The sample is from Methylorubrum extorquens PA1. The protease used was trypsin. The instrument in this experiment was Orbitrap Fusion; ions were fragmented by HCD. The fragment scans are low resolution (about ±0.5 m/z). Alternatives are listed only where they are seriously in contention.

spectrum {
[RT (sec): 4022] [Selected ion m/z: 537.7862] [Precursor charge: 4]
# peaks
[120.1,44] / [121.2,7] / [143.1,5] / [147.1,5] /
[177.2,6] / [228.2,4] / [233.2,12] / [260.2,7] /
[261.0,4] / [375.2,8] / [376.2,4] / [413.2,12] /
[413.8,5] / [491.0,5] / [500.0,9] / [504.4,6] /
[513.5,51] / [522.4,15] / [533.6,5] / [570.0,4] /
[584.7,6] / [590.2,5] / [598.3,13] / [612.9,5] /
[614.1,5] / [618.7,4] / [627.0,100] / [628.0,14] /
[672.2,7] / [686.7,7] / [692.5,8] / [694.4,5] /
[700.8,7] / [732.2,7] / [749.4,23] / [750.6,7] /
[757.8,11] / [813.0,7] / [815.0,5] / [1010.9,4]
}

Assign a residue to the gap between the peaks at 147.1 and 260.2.
The distance between the peaks is 113.1, which fits the residue mass of leucine or isoleucine (L/I), 113.1.

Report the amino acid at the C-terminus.
K (lysine).

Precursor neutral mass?
Neutral mass: 2147.116 Da; formula: (m/z − 1.00728) × 4.

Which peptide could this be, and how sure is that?
ATRRPGADAEIGGFGGLFDLK [confident, 99%]

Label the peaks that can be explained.
y1 +K at 147.1 | y2 +L at 260.2 | y4 +FD at 522.4 | y7 +GGL at 749.4 | b8++ at 413.2 | b10++ +AE at 513.5 | b11++ +I at 570.0 | b12++ +G at 598.3 | b16++ at 757.8 | y12++ or b13++ at 627.0 | F immonium at 120.1 | y7 13C at 750.6

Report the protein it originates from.
Phosphoribosylformylglycinamidine cyclo-ligase (purM, A0AAX3WL74), residues 34 to 54.